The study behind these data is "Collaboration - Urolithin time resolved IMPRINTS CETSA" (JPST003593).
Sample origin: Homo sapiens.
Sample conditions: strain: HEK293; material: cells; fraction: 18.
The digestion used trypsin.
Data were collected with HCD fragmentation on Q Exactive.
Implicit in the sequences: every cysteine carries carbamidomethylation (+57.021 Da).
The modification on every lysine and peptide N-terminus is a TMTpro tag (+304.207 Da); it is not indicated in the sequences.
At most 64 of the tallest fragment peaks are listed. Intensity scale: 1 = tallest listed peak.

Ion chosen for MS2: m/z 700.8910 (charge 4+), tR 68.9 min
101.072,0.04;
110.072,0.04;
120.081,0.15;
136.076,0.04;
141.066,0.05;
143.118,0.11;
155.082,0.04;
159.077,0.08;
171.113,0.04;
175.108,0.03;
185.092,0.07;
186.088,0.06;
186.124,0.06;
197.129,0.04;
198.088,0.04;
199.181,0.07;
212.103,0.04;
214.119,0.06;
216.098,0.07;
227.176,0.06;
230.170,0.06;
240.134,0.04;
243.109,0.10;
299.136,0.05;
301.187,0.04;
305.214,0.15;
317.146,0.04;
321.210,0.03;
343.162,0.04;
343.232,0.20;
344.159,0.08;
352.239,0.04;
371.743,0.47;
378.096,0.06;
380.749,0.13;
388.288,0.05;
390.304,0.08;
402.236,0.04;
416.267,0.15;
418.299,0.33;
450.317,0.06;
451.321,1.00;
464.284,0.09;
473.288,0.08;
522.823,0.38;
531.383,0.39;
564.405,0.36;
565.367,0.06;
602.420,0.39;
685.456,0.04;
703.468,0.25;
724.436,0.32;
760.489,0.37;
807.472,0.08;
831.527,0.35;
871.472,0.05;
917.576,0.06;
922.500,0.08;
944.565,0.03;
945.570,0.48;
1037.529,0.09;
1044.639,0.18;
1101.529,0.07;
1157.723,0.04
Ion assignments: y1 (451.321); y2 (564.405); y3 (724.436); y4 (871.472); y6 (1101.529); b1 (418.299); b2 (531.383); b3 (602.420); b4 (703.468); b5 (760.489); b6 (831.527); b7 (945.570); b8 (1044.639); b9 (1157.723); y4-64 (807.472); y5-64 (922.500); y6-64 (1037.529); b4-18 (685.456); a1 (390.304); a7 (917.576); internal TG-18 (141.066); internal GI-28 (143.118); internal TG (159.077); internal GI (171.113); internal AN (186.088); internal NV-28 (186.124); internal TGG-18 (198.088); internal IL-28 (199.181); internal NV (214.119); internal TGG (216.098); internal IL (227.176); internal GAN (243.109); internal TTGG (317.146); internal GGID (343.162); internal TGAN (344.159); internal DDM(+15.99) (378.096); cleaved tag (305.214)
Sequences that fit:
- ILATGANVILTTGGIDDM(+15.99)CLK [high]
Precursor mass error: -0.8 ppm | Bonds covered: 14 of 20 | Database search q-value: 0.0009 | Protein match: T-complex protein 1 subunit alpha (TCP1, P17987) | Organism: Homo sapiens | Measured neutral mass: 2799.535 Da